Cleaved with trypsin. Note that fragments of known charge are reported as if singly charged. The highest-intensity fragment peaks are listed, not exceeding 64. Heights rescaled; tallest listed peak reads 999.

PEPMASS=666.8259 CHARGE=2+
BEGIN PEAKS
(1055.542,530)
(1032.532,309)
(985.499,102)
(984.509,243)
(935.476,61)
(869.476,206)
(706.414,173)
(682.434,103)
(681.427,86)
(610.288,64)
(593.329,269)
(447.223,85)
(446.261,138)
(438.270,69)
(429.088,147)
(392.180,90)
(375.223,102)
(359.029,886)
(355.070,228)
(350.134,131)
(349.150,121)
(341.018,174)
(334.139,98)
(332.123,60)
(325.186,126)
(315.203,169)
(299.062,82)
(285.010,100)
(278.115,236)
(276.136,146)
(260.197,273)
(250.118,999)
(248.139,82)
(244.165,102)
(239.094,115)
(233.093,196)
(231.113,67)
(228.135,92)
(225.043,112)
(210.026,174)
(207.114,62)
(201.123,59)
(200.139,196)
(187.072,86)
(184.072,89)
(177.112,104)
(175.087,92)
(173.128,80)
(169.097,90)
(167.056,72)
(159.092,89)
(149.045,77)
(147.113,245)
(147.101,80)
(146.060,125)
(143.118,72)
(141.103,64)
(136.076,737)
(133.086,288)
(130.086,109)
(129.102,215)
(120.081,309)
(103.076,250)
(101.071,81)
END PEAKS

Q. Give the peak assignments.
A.
y1 +K 147.113
y2 +L 260.197
y3 +D 375.223
y4 +A 446.261
y5 +F 593.329
y6 +L 706.414
y7 +Y 869.476
y8 +D 984.509
y9 +A 1055.542
b2 +NY 278.115
b3 +A 349.150
y1-H2O 129.102
y1-NH3 130.086
b3-NH3 332.123
a2 250.118
int AD 187.072
int FAD 334.139
int YAD 350.134
int DYL 392.180
int LFAD 447.223
imm. F 120.081
imm. Y 136.076

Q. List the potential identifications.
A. NYADYLFADLK (confident, 99%)